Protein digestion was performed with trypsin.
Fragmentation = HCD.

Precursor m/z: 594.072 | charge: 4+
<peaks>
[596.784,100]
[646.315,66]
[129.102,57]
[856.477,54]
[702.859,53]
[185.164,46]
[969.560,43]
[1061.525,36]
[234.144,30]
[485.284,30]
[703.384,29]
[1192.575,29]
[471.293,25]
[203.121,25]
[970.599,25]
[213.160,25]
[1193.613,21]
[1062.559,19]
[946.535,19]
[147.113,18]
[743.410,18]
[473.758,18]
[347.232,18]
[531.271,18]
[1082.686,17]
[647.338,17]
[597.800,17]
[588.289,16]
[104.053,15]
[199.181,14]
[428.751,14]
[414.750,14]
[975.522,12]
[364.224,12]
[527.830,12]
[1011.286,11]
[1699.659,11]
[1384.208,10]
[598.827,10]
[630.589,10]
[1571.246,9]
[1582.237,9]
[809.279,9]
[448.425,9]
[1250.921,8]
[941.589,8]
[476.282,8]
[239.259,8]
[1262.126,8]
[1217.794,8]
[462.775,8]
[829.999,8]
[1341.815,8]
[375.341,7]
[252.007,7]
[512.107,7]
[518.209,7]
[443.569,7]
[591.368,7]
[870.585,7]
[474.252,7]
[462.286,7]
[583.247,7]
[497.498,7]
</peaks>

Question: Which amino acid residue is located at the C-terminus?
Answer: Lysine [K].

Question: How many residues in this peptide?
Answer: It has 20 residues.

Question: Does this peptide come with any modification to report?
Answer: No, none to report.

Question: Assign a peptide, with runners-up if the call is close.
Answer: IKKLEDEILVMDDQNNKLSK
Est. probability: 0.99
Not ruled out: n/a

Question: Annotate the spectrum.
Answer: 596.784 = y10²⁺, 646.315 = y11²⁺, 129.102 = y1-H2O, 856.477 = b7, 702.859 = y12²⁺, 185.164 = LV-CO internal, 969.560 = b8, 1061.525 = y9, 234.144 = y2, 485.284 = b8²⁺, 1192.575 = y10, 213.160 = LV internal, 147.113 = y1, 473.758 = y8²⁺, 347.232 = y3, 531.271 = y9²⁺, 104.053 = immonium M, 428.751 = b7²⁺, 364.224 = b6²⁺, 476.282 = b8-H2O²⁺, 591.368 = b10²⁺